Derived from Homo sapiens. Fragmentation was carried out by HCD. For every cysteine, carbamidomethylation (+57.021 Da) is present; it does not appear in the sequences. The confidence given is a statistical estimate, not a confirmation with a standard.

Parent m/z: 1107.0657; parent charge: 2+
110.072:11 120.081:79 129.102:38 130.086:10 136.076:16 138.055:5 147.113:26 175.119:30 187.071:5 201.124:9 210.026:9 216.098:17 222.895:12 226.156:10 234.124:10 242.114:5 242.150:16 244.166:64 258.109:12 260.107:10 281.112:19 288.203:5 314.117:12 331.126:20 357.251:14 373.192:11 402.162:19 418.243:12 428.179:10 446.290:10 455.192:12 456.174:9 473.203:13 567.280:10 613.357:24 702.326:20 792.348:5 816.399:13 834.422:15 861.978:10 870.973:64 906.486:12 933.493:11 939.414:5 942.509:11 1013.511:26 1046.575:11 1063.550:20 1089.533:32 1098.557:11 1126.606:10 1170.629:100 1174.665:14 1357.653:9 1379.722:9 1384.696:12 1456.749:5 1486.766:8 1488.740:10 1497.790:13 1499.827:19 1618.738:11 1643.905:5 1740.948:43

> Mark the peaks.
y1 = 147.11; y2 = 244.17; y3 = 357.25; y8 = 834.42; y9 = 933.49; y10 = 1046.58; y11 = 1174.67; y14 = 1499.83; y16 = 1643.91; y17 = 1740.95; y17²⁺ = 870.97; y18²⁺ = 906.49; y21²⁺ = 1063.55; b2 = 216.10; b3 = 331.13; b4 = 402.16; b5 = 473.20; b14 = 1379.72; y1-H2O = 129.10; y1-NH3 = 130.09; y2-H2O = 226.16; y8-H2O = 816.40; y17-H2O²⁺ = 861.98; b5-H2O = 455.19; b5-NH3 = 456.17; parent-NH3²⁺ = 1098.56; DA internal = 187.07; PGS internal = 242.11; DAA internal = 258.11; PGSPLD internal = 567.28

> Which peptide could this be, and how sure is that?
SQDAAPGSPLDKLVSSTSDLPK
How sure: confident, 99%
Also possible: none found

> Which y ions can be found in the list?
y1, y2, y3, y8, y9, y10, y11, y14, y16, y17, y18 and y21.

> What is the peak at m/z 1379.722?
The peak at m/z 1379.722 is assigned to b14, which represents the first 14 residues (SQDAAPGSPLDKLV), charge 1+.

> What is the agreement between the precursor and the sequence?
A theoretical m/z of 1107.0684 puts the error at -2.5 ppm.

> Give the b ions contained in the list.
b2, b3, b4, b5 and b14.